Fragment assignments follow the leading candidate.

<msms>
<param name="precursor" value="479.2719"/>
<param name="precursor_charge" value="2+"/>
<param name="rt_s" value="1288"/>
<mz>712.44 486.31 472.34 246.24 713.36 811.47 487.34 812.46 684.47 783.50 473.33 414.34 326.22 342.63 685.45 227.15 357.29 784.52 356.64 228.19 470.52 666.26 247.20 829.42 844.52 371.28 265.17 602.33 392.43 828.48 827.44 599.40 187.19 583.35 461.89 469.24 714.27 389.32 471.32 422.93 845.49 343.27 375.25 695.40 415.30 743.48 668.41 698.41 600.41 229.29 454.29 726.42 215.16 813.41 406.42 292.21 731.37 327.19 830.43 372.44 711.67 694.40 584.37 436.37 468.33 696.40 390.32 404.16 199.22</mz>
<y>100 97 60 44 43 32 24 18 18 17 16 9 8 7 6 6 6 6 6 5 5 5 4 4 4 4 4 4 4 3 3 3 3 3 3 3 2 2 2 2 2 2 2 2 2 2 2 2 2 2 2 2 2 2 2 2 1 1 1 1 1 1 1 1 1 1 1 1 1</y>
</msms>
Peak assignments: a2 at 187.19, y2 at 246.24, a3 at 343.27, y3-H2O at 357.29, b3 at 371.28, b3+i at 372.44, y3 at 375.25, b4-NH3 at 469.24, y4 at 472.34, y4+i at 473.33, b4 at 486.31, b4+i at 487.34, b5 at 583.35, b5+i at 584.37, a6 at 684.47, b6-NH3 at 695.40, b6-NH3+i at 696.40, b6 at 712.44, b6+i at 713.36, a7 at 783.50, b7 at 811.47, b7+i at 812.46, y7-NH3 at 827.44, y7 at 844.52, y7+i at 845.49
Best hit: LTRDPEVK (confidence 99%)
Calculated monoisotopic mass: 956.5291 Da
Precursor error: +0.2 ppm
Explained intensity: 79%
Bond coverage: 6 of 7
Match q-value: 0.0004
Observed mass: 956.529 Da
Residues the ladder does not order: T2-R3

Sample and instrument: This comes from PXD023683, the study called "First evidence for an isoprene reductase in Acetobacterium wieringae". Sample conditions: organism: enrichment culture (Acetobacterium wieringae and Comamonas sp.); material: cells; medium: H2/bicarbonate minimal medium; treatment: no isoprene; time: 10 days. Protein digestion was performed with trypsin. The spectra come from Orbitrap Fusion Lumos, and fragmentation was by HCD. MS2 resolution: low (0.5 m/z tolerance).